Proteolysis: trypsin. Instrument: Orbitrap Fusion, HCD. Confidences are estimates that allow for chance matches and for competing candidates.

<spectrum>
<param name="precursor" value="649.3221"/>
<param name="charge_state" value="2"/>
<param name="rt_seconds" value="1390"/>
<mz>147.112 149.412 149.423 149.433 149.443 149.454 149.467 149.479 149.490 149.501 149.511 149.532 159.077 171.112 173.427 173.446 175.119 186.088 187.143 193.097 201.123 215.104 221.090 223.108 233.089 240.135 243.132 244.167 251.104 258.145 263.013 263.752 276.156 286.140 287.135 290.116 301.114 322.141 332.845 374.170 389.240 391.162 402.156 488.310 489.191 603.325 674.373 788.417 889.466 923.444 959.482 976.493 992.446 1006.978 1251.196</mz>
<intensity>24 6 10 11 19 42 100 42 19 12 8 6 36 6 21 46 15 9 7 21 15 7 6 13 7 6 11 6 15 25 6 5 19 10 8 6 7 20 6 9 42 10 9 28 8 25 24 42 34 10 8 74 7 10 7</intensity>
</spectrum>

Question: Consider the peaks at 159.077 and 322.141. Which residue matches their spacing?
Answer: The interval measures 163.064 and matches tyrosine (Y), residue mass 163.063.

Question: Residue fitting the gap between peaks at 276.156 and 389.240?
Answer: Gap: 113.084 | Match: leucine or isoleucine (L/I) | Residue mass: 113.084

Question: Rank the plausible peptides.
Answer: TGYSTNADVLEK (0.90)

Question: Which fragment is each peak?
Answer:
* 147.112 = y1
* 159.077 = b2
* 186.088 = internal NA
* 193.097 = internal GY-CO
* 215.104 = internal DV
* 221.090 = internal GY
* 223.108 = internal YS-CO
* 243.132 = internal LE
* 251.104 = internal YS
* 258.145 = y2-H2O
* 276.156 = y2
* 286.140 = internal ADV
* 287.135 = internal TNA
* 301.114 = internal NAD
* 322.141 = b3
* 374.170 = internal STNA
* 389.240 = y3
* 391.162 = b4-H2O
* 488.310 = y4
* 674.373 = y6
* 788.417 = y7
* 889.466 = y8
* 959.482 = y9-NH3
* 976.493 = y9

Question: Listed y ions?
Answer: y1, y2, y3, y4, y6, y7, y8 and y9.

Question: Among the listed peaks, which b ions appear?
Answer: b2 and b3.

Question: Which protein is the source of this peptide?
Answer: DNA polymerase I (polA, Q18AY7), residues 559 to 570.

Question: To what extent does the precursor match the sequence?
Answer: +7.6 ppm, based on a calculated m/z of 649.3172.